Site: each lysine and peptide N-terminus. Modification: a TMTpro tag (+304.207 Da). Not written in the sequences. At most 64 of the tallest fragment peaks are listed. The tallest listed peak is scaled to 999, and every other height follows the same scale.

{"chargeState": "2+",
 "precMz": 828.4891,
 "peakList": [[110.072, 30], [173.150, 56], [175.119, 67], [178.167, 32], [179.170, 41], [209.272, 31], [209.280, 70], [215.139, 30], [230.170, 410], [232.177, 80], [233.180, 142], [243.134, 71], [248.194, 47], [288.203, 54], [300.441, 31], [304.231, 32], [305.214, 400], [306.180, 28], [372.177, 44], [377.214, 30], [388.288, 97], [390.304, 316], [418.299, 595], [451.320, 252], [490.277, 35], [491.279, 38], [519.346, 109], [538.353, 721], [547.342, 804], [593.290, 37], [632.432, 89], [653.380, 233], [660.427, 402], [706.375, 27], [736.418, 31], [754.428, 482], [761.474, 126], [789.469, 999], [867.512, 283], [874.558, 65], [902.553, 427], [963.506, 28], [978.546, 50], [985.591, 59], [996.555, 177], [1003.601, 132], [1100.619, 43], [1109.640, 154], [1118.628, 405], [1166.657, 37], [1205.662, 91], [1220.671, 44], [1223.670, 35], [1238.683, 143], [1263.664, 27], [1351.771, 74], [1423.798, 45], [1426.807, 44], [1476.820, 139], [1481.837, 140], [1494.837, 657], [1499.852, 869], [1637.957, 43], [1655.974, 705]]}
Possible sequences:
- LELEITDSK, 99%
Mods: only the fixed ones; Calculated mass: 1654.9638 Da; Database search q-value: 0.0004; Species: Homo sapiens; Precursor neutral mass: 1654.964 Da; Stretches of unproven order: none
Peak assignments: internal IT 215.139; internal EL 243.134; intact tag 305.214; internal ELE 372.177; a(1) 390.304; b(1) 418.299; y(1) 451.320; a(2) 519.346; y(2) 538.353; b(2) 547.342; a(3) 632.432; y(3) 653.380; b(3) 660.427; y(4)-H2O 736.418; y(4) 754.428; a(4) 761.474; b(4) 789.469; y(5) 867.512; a(5) 874.558; b(5) 902.553; y(6)-H2O 978.546; b(6)-H2O 985.591; y(6) 996.555; b(6) 1003.601; b(7)-H2O 1100.619; y(7) 1109.640; b(7) 1118.628; b(8) 1205.662; y(8)-H2O 1220.671; y(8) 1238.683; precursor 1655.974

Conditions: The sample was sourced from Homo sapiens. Digestion of the proteins employed trypsin. Acquisition was done on Q Exactive HF-X. Multiply charged fragments may be listed at their singly charged m/z, since the data were charge-deconvoluted.